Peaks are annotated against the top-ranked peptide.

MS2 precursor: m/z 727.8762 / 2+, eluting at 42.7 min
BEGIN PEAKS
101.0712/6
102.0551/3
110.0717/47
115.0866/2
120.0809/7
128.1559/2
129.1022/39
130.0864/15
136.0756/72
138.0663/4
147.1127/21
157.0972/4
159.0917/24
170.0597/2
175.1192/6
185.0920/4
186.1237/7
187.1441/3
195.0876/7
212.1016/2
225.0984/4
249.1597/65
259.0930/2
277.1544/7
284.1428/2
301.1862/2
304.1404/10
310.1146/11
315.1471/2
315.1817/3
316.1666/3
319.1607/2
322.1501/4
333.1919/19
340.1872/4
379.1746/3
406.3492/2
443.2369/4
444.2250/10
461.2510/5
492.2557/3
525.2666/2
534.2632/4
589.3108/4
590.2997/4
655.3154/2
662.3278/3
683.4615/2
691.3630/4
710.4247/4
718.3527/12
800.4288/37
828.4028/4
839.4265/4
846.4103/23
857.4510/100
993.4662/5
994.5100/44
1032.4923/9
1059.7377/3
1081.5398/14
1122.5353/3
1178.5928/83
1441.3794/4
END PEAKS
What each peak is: y7 857.4510, y10 1178.5928, imm. Y 136.0756, a2 249.1597, imm. H 110.0717, y1-18 129.1022, y6 800.4288, imm. W 159.0917, y1 147.1127, y2 333.1919, y1-17 130.0864, y9 1081.5398, internal PSH-18 304.1404, y3-17 444.2250, b2 277.1544, internal HG 195.0876, imm. Q 101.0712, y3 461.2510, internal PSHGPL 589.3108, internal PSH 322.1501, internal PS 185.0920, internal PS-28 157.0972, internal SH 225.0984, y3-18 443.2369, internal PLE 340.1872, y2-17 316.1666, y2-18 315.1817, imm. E 102.0551, internal PSHG 379.1746, b6 655.3154, b6-18(2+) 319.1607, internal QW 315.1471
Likeliest peptide: YLPSHGPLEQWK - 0.99
PTMs: none
Elemental formula: C69H99N17O18
Precursor mass error: +1.7 ppm
Bonds covered: 7 of 11
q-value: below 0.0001
Source protein: 60S ribosomal protein L10, putative (G4M0K4)
Position in protein: 199-210

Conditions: In terms of species, the sample is from Schistosoma mansoni. Sample details: material: esophageal fragment; time: adult, 45 days after mouse infection. Digested with trypsin.